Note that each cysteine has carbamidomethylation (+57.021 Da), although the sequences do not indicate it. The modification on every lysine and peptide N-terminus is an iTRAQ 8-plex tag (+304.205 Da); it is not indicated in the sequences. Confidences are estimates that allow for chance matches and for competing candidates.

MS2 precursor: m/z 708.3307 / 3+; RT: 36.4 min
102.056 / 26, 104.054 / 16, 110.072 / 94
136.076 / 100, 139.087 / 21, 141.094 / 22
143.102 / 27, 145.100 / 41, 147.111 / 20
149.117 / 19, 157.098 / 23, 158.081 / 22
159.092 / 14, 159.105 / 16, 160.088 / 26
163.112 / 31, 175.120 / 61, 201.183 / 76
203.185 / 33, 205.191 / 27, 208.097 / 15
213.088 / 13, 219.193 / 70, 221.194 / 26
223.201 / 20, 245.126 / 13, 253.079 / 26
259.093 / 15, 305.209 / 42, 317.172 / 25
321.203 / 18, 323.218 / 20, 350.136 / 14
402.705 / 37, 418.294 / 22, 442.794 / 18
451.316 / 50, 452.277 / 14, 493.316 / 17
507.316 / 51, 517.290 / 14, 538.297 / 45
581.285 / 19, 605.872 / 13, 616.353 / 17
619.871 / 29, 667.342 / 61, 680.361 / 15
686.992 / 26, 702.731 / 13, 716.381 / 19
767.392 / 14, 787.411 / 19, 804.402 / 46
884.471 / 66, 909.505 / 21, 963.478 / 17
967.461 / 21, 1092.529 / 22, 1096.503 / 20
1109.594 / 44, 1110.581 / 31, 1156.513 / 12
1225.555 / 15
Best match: M(ox)EVSMEEYHEYISR
P(correct): 99%
Elemental formula: C84[13C]7H139N22[15N]O31S2
Calculated mass: 2121.9654 Da
Mass error: +2.3 ppm
Intensity explained: 36%
From protein: Laminin subunit beta-1 (C7M84_007646, A0A423TBN1)
Protein's organism: Penaeus vannamei
Observed mass: 2121.970 Da
Annotation: 102.056: Imm-E, 104.054: Imm-M, 110.072: Imm-H, 136.076: Imm-Y, 175.120: y(1), 245.126: y(2)-NH3, 402.705: y(6)²⁺, 517.290: b(2)-CH4SO, 538.297: y(4), 581.285: b(2), 667.342: y(5), 680.361: b(3), 686.992: precursor-CH4SO³⁺, 767.392: b(4), 804.402: y(6), 963.478: b(6)-CH4SO, 967.461: y(7), 1096.503: y(8), 1156.513: b(7), 1225.555: y(9)

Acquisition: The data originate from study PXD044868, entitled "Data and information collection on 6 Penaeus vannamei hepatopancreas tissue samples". Sample source (organism): Penaeus vannamei. The sample: material: hepatopancreas; treatment: white spot syndrome virus infection; time: 12 h post infection. The peptides come from proteins digested with trypsin. The spectra were recorded on Q Exactive HF.